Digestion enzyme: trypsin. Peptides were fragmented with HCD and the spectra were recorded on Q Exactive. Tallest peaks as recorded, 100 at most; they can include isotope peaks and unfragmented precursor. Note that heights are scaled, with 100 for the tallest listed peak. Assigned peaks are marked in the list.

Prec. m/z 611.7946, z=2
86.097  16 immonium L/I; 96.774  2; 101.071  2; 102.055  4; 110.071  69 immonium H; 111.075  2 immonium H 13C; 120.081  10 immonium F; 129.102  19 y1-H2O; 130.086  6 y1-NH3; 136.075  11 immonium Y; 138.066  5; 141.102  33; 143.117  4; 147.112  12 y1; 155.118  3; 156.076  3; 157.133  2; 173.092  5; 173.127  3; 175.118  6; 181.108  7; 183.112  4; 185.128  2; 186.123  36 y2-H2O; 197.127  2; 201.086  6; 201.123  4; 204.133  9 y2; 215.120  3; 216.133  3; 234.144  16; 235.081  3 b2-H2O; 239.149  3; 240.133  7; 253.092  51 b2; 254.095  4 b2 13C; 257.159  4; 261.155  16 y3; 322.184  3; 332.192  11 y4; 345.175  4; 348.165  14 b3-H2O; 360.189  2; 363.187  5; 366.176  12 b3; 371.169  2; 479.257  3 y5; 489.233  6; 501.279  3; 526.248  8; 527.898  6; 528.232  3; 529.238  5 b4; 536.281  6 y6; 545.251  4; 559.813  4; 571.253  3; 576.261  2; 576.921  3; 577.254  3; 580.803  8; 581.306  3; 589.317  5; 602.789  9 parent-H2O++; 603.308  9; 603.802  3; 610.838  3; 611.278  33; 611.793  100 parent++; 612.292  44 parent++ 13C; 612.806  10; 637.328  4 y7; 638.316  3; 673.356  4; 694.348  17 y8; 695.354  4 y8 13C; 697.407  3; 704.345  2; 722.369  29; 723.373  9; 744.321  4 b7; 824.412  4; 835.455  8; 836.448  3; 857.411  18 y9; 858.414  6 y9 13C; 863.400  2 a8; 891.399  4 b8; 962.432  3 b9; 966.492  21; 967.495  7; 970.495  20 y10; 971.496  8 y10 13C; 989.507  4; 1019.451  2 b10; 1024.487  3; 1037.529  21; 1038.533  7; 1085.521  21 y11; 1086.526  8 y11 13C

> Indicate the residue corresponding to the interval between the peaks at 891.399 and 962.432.
Delta = 71.033; match: alanine (A) (residue mass 71.037).

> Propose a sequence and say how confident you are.
1) HDLYGTGFAGGK, almost certain

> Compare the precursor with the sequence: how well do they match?
Using the theoretical m/z of 611.7962, one obtains an error of -2.6 ppm.

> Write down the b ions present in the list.
b2, b3, b4, b7, b8, b9 and b10.